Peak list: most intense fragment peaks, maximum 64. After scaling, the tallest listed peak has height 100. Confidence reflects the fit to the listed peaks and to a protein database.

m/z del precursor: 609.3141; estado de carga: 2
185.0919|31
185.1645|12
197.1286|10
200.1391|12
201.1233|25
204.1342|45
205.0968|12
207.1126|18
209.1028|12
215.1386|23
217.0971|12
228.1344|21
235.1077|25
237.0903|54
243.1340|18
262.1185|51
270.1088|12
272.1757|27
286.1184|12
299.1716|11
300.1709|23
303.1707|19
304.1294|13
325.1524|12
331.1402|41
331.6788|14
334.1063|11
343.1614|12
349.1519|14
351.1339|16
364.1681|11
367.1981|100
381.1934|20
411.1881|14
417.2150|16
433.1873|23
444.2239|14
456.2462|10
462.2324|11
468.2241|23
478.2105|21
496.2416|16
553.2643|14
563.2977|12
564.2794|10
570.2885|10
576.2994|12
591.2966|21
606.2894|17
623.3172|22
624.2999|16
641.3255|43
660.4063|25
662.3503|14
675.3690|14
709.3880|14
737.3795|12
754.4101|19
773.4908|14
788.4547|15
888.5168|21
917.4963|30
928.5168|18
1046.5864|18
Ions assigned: 237.0903 = y2+, 641.3255 = b7+, 185.0919 = b2+, 623.3172 = b7-H2O+, 754.4101 = b8+, 351.1339 = y3+, 624.2999 = b7-NH3+, 553.2643 = b6-NH3+, 737.3795 = b8-NH3+, 325.1524 = b4-H2O+, 343.1614 = b4+, 299.1716 = internal LNA, 334.1063 = y3-NH3+, 456.2462 = b5+, 570.2885 = b6+
ID: PSGTLNAIINAM[+15.9949] (confidence 99%)
Calculated mass: 1216.6122 Da
Matched intensity: 23%
Bonds covered: 8 of 11
Organism: Chlorobaculum tepidum
Residues whose order the peaks leave open: P1-S2, G3-T4, A11-M12

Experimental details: The origin of the sample is Chlorobaculum tepidum TLS. Sample details: material: whole cell lysate; time: 20 hours post incubation. The digesting enzyme was trypsin. Acquired with HCD fragmentation.